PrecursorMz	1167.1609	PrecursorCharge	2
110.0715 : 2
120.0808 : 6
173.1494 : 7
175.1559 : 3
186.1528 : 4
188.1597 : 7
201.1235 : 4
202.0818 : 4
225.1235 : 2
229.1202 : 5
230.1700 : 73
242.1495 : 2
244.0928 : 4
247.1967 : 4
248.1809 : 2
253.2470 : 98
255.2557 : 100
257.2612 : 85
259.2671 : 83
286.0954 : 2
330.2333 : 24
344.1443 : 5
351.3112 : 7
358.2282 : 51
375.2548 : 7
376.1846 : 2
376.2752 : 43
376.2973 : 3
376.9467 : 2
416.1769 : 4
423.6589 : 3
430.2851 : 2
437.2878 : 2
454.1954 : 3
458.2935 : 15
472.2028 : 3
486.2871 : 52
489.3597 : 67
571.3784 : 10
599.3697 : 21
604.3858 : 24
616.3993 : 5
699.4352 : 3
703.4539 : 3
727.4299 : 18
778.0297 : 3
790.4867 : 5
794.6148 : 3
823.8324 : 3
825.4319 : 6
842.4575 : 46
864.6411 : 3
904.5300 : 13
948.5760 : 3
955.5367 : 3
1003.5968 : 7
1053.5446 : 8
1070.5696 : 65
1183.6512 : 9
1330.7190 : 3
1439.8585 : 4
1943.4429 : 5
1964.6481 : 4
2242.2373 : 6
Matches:
  (tmt)-QQLQDLDLFVNSVDLK(tmt) - uncertain, 50%
  (tmt)-QQLQDLDIFVNSVDIK(tmt) - uncertain, 50%
Marked peaks under the best match: F immonium = 120.0808; internal DL-CO = 201.1235; internal NS = 202.0818; internal DL = 229.1202; intact tag = 230.1700; internal QL = 242.1495; internal QD = 244.0928; a1 = 330.2333; internal DLD = 344.1443; b1 = 358.2282; internal DLF = 376.1846; y1 = 376.2752; internal NSVD = 416.1769; a2 = 458.2935; internal QDLD = 472.2028; b2 = 486.2871; y2 = 489.3597; a3 = 571.3784; b3 = 599.3697; y3 = 604.3858; a4 = 699.4352; y4 = 703.4539; b4 = 727.4299; y5 = 790.4867; b5-NH3 = 825.4319; b5 = 842.4575; y6 = 904.5300; b6 = 955.5367; y7 = 1003.5968; b7-NH3 = 1053.5446; b7 = 1070.5696; b8 = 1183.6512; b9 = 1330.7190

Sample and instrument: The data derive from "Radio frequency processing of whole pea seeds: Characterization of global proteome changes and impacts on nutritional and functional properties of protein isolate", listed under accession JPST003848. The analysed material came from Lathyrus oleraceus subsp. oleraceus. Experimental condition: material: seed protein isolate. The sample was digested using trypsin. Data were collected on Q Exactive.